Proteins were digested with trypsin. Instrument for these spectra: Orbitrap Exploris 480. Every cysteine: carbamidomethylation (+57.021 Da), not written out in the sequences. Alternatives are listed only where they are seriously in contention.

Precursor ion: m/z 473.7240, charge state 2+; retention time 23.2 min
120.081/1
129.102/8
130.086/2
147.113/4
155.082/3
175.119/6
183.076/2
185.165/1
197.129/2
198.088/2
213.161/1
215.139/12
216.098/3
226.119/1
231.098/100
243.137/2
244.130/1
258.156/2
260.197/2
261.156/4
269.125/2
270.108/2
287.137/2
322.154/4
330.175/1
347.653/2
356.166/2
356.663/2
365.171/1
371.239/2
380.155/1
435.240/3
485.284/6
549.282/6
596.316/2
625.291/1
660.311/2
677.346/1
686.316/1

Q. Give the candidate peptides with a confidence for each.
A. [Gln->pyro-Glu]-QASQNLM[Oxidation]R [0.99]

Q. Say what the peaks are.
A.
- 155.082: a2
- 175.119: y1
- 183.076: b2
- 258.156: y2-CH4SO
- 270.108: b3
- 322.154: y2
- 371.239: y3-CH4SO
- 380.155: b4-H2O
- 435.240: y3
- 485.284: y4-CH4SO
- 549.282: y4
- 625.291: b6
- 660.311: y5-NH3
- 677.346: y5

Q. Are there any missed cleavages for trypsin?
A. None were missed.

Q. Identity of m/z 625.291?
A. The annotation at m/z 625.291 is b6, which stands for the first 6 residues (QASQNL), charge 1+.

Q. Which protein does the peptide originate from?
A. Vitellogenin domain-containing protein (apobb.1, A0A8C4GX89), residues 718 to 725; it is shared, with other genes numbering 1.

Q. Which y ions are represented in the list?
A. y1, y2, y3, y4 and y5.